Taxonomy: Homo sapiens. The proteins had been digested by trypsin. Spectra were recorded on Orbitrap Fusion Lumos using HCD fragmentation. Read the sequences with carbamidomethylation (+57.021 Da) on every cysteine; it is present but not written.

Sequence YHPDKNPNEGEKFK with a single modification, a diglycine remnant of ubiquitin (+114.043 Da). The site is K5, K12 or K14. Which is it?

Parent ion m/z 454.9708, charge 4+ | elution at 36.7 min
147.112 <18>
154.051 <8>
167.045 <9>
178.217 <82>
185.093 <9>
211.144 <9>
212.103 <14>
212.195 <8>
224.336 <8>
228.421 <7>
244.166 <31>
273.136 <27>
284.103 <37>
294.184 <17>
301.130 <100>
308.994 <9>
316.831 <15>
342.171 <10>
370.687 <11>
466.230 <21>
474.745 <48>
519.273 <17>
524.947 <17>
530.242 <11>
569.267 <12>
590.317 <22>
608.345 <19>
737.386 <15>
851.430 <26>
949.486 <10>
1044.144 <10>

The ions y8 3+ at 316.831, y8 2+ at 474.745 and y5 at 608.345 fit K5 and not K12. K5, not K14, is consistent with y1 at 147.112, y8 2+ at 474.745 and y5 at 608.345. The modification sits at K5, so the peptide is YHPDK(+114.04)NPNEGEKFK.

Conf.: very high, 99%
Labelled peaks:
147.112	y1
212.103	int. NP
273.136	a2
294.184	y2
301.130	b2
316.831	y8 3+
466.230	y8-NH3 2+
474.745	y8 2+
569.267	int. PDK(+114.04)N
608.345	y5
737.386	y6
851.430	y7